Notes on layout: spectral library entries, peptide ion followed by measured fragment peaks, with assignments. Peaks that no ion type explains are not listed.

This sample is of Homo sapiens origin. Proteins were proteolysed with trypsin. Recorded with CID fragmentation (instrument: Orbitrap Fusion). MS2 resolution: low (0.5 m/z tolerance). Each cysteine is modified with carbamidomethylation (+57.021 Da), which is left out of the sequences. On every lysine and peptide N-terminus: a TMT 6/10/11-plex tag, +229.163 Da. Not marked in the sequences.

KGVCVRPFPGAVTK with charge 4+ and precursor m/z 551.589
376.30 39 y1
477.28 100 y2
478.31 15 y2 isotope
543.38 77 b11+++
576.54 99 y3 or b12+++
693.32 64 b8-H2O++ or b8-NH3++
704.35 16 y5
730.98 31 y11++
809.21 26 y13++
814.78 90 b11++
864.03 35 b12++
914.62 20 b13++
P(correct): 99%

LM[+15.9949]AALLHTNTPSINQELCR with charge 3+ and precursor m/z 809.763
448.27 7 y3
498.46 20 b7++
548.95 27 b8++
558.76 7 y9++
596.95 22 b9-H2O++
606.04 34 b9++
647.51 57 b10-H2O++
656.58 46 b10++
745.57 31 b5
776.55 48 y13-H2O++
785.37 25 y13++
819.21 11 y6
858.64 55 b6
1116.22 100 y9
1331.48 16 y11
1332.58 8 y11 isotope
1432.65 18 y12
1433.67 8 y12 isotope
P(correct): 99%